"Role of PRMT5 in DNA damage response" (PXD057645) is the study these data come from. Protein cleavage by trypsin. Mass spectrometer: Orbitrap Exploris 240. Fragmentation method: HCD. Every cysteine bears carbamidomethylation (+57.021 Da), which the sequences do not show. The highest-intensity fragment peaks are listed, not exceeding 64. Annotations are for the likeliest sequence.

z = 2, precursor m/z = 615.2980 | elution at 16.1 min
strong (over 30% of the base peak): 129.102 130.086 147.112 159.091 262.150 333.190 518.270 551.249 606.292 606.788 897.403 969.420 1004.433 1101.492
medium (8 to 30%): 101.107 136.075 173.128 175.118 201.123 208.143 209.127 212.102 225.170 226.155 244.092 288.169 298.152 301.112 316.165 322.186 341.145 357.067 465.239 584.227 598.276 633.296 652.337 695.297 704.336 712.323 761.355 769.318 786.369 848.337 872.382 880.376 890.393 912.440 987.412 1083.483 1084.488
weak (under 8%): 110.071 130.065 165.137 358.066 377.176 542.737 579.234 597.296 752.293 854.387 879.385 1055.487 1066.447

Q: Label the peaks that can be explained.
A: [(101.107, "a1"), (129.102, "y1-H2O"), (130.086, "y1-NH3"), (147.112, "y1"), (159.091, "immonium W"), (208.143, "b2-H2O"), (209.127, "b2-NH3"), (212.102, "internal PN"), (226.155, "b2"), (244.092, "internal NE"), (301.112, "internal NEG"), (316.165, "y2-NH3"), (322.186, "b3-H2O"), (333.190, "y2"), (341.145, "internal PNE"), (518.270, "y4"), (542.737, "y10-NH3++"), (551.249, "y10++"), (584.227, "internal PNEGAD"), (597.296, "b6"), (606.292, "precursor-H2O++"), (606.788, "precursor-NH3++"), (633.296, "y5"), (695.297, "b7-NH3"), (704.336, "y6"), (712.323, "b7"), (761.355, "y7"), (872.382, "y8-H2O"), (879.385, "b9-H2O"), (880.376, "b9-NH3"), (890.393, "y8"), (897.403, "b9"), (987.412, "y9-NH3"), (1004.433, "y9"), (1055.487, "a10"), (1066.447, "b10-NH3"), (1083.483, "b10"), (1084.488, "b10 isotope"), (1101.492, "y10")]

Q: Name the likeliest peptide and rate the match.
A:
#1 KPNEGADGQWK, probability 0.99